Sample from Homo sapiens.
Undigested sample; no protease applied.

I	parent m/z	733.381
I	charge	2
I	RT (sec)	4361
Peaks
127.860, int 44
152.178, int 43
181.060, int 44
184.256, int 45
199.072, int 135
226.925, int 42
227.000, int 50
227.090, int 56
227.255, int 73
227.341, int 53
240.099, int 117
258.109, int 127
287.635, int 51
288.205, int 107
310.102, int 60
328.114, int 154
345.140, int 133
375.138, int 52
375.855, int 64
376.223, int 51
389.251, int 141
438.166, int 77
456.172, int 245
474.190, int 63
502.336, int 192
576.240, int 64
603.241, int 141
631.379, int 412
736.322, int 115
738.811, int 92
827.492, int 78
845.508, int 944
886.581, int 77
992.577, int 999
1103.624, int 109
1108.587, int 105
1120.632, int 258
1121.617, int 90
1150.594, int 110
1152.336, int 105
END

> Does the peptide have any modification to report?
No, none to report.

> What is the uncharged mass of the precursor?
1464.747 Da, which is the difference m/z − 1.00728 multiplied by 2.

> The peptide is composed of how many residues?
It has 12 residues.

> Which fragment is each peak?
288.205,y2+
389.251,y3+
502.336,y4+
631.379,y5+
845.508,y7+
992.577,y8+
1120.632,y9+
474.190,b4+
827.492,y7-H2O+
1103.624,y9-NH3+
199.072,b2-H2O+
328.114,b3-H2O+
456.172,b4-H2O+
603.241,b5-H2O+
240.099,EQ-H2O internal
258.109,EQ internal
345.140,SEQ internal

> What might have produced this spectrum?
ESEQFLTELTRL [very strong]

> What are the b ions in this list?
b4.

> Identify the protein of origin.
Signal recognition particle 14 kDa protein (SRP14, P37108), residues 5 to 16.

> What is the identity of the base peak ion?
Ion: y8+. m/z: 992.577. Corresponds to the last 8 residues (FLTELTRL), charge 1+.

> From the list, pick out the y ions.
y2, y3, y4, y5, y7, y8 and y9.